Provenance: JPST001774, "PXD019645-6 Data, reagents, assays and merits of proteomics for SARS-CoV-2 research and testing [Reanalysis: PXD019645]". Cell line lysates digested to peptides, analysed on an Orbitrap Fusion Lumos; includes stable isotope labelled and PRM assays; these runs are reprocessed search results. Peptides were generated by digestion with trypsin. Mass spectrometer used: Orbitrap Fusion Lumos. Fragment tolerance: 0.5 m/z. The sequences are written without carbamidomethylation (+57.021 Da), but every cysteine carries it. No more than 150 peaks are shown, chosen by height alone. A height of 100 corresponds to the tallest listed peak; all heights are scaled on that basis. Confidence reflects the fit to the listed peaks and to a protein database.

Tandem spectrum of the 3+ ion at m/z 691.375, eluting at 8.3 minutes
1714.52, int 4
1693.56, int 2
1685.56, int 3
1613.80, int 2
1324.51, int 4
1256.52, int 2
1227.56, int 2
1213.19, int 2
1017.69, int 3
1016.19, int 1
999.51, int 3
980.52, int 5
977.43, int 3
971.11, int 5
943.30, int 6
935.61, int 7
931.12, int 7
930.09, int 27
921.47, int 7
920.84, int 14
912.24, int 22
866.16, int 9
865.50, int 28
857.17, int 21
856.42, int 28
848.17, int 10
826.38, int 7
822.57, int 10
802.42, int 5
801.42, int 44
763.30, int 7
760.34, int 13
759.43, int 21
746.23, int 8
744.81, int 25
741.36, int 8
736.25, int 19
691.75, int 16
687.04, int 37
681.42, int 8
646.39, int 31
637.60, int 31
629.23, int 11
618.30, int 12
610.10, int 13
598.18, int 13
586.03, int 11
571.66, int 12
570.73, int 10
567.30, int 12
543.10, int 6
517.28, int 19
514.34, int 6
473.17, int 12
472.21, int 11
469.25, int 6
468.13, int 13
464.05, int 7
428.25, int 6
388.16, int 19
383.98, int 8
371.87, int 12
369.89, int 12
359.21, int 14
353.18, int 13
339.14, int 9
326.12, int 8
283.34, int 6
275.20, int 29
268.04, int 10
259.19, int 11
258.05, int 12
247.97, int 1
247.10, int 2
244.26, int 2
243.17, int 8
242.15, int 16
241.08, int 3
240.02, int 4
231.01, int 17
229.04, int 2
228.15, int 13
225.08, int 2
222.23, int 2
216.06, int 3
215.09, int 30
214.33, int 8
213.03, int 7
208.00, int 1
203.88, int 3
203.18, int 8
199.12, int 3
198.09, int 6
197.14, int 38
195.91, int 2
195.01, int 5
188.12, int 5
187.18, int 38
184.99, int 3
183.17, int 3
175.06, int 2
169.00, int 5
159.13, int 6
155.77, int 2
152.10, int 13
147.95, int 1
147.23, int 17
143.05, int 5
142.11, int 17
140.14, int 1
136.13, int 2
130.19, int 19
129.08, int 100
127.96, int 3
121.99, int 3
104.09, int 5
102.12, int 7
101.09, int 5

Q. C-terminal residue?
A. Lysine, written K.

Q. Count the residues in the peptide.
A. Peptide length = 17 residues.

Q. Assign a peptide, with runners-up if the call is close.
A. LTEQLDVKEEQIEELKK - 99%

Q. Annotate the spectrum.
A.
129.08,y1-H2O
801.42,y13(2+)
197.14,b2-H2O
187.18,a2
687.04,y11(2+)
637.60,y10(2+)
646.39,y5
215.09,b2
275.20,y2
856.42,y14-NH3(2+) or y14-H2O(2+)
744.81,y12(2+)
759.43,y6
517.28,y4
388.16,y3
147.23,y1
760.34,y6 M+1
567.30,b5-H2O
472.21,b4
741.36,y6-H2O
326.12,b3-H2O
971.11,y16-H2O(2+)
999.51,y8-NH3